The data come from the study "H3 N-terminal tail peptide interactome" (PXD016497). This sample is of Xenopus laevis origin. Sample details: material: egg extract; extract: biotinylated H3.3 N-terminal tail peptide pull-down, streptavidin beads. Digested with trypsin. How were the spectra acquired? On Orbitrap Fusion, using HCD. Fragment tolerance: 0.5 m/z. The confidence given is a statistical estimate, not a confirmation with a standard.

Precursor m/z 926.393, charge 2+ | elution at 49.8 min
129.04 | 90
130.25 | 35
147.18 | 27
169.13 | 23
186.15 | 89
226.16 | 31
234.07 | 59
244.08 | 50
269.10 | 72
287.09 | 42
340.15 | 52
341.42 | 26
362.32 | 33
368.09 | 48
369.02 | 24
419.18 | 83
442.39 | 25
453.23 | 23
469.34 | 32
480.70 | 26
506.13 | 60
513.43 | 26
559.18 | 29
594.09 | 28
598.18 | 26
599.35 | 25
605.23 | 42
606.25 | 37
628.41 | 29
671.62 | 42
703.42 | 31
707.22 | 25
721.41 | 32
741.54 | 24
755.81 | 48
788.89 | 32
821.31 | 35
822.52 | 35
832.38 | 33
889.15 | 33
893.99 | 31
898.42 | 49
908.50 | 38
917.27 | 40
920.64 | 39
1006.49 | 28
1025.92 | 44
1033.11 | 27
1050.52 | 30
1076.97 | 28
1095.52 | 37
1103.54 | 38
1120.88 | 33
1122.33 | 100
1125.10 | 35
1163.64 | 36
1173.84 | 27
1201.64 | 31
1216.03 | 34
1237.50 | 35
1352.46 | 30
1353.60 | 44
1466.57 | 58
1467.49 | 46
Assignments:
147.18 y1 +K
234.07 y2 +S
419.18 y4 +GQ
605.23 y5 +W
821.31 y7 +TD
1122.33 y9 +WD
1237.50 y10 +D
1352.46 y11 +D
1466.57 y12 +N
186.15 b2 +GQ
287.09 b3 +T
129.04 y1-H2O
169.13 b2-NH3
269.10 b3-H2O
368.09 b4-H2O
598.18 b6-NH3
917.27 precursor-H2O 2+
1467.49 y12 13C
Best match: GQTVNDDWDTDWGQSK
Estimated confidence: 99%
Modifications: none; Calculated monoisotopic mass: 1850.7707 Da; Share of listed intensity explained: 38%; Bonds covered: 11 of 15; From protein: N-terminal kinase-like protein (scyl1, Q561M0); Precursor neutral mass: 1850.771 Da; Order not shown by the fragments: G1-Q2, W8-D9, T10-D11, G13-Q14